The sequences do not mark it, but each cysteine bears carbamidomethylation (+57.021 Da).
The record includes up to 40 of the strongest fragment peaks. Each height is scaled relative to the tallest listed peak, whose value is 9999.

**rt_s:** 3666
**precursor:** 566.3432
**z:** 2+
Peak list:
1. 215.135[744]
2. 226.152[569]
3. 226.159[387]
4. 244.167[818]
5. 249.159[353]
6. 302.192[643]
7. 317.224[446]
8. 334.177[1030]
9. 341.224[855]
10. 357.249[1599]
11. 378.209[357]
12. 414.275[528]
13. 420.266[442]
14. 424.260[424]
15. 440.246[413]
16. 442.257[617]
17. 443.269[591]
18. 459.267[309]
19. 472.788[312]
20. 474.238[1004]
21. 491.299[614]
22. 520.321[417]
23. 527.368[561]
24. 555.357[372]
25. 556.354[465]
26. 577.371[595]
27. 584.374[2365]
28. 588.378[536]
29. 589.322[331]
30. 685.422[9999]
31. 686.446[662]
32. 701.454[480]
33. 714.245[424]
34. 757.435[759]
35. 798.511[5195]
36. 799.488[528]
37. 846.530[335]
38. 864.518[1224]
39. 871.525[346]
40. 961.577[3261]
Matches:
  GLYITGGILPK (confidence 99%)
PTMs: none | Elemental formula: C54H90N12O14 | Monoisotopic mass: 1130.6699 Da | Precursor error: +1.7 ppm | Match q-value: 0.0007 | Observed mass: 1130.672 Da
Fragment matches: y2 = 244.167, y3 = 357.249, y6 = 584.374, y7 = 685.422, y8 = 798.511, y9 = 961.577, b3 = 334.177, b8-H2O = 757.435

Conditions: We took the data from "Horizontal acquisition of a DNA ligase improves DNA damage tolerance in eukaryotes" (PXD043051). The sample was sourced from Adineta vaga. Conditions of this sample: material: whole animal soluble protein extract. Proteolytic enzyme: trypsin. MS/MS acquired on timsTOF Pro.